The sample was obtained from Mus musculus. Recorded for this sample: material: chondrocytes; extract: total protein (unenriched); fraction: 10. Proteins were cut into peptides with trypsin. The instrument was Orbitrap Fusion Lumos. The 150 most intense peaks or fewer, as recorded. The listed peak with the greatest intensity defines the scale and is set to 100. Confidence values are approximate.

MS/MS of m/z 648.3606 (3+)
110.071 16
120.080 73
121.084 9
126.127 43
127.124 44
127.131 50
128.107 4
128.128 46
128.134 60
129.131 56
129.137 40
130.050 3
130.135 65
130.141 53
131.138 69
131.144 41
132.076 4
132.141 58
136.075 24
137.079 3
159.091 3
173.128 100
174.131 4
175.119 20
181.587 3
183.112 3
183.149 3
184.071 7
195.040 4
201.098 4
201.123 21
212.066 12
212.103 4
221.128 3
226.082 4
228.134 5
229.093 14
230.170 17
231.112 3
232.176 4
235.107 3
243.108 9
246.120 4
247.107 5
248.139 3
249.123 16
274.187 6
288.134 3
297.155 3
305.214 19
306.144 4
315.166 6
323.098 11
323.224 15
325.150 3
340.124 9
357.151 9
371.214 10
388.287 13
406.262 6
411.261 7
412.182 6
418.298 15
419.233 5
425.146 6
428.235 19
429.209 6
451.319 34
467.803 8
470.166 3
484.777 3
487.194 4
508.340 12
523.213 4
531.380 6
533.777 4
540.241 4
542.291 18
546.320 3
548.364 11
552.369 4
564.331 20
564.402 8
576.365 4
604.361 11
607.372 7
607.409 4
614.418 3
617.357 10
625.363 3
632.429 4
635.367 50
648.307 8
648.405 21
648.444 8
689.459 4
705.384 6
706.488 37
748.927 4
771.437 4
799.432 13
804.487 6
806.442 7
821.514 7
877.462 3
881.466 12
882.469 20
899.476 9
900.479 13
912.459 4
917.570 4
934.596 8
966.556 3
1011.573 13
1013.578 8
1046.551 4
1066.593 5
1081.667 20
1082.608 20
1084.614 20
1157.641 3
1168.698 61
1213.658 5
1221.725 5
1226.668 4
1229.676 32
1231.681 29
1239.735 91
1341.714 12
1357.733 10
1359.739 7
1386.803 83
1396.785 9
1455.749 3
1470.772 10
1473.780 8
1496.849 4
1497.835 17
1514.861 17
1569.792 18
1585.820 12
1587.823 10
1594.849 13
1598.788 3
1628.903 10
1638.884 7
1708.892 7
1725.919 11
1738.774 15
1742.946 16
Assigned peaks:
175.119 y1
274.187 y2
706.488 y3
821.514 y4
411.261 y4 2+
934.596 y5
467.803 y5 2+
1081.667 y6
1168.698 y7
1239.735 y8
1386.803 y9
1514.861 y10
1628.903 y11
1742.946 y12
201.123 b2
315.166 b3
429.209 b4
689.459 y3-NH3
804.487 y4-NH3
917.570 y5-NH3
1221.725 y8-H2O
1496.849 y10-H2O
1497.835 y10-NH3
748.927 y10-H2O 2+
806.442 y11-NH3 2+
1725.919 y12-NH3
183.112 b2-H2O
297.155 b3-H2O
412.182 b4-NH3
540.241 b5-NH3
173.128 a2
201.098 int(NN-CO)
228.134 int(LN)
229.093 int(NN)
235.107 int(SF)
243.108 int(NQ)
288.134 int(FAS-H2O)
306.144 int(FAS)
357.151 int(NNQ)
120.080 imm(F)
305.214 intact tag
126.127 reporter
127.124 reporter
127.131 reporter
128.128 reporter
128.134 reporter
129.131 reporter
129.137 reporter
130.135 reporter
130.141 reporter
131.138 reporter
131.144 reporter
132.141 reporter
121.084 imm(F) M+1
174.131 a2 M+1
Sequences that fit:
1) SLNNQFASFIDK(+304.21)VR: 0.99
Formula: C81[13C]7H140N22[15N]2O25
Explained intensity: 61%
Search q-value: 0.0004
Order not fixed by the main ion series: S1-L2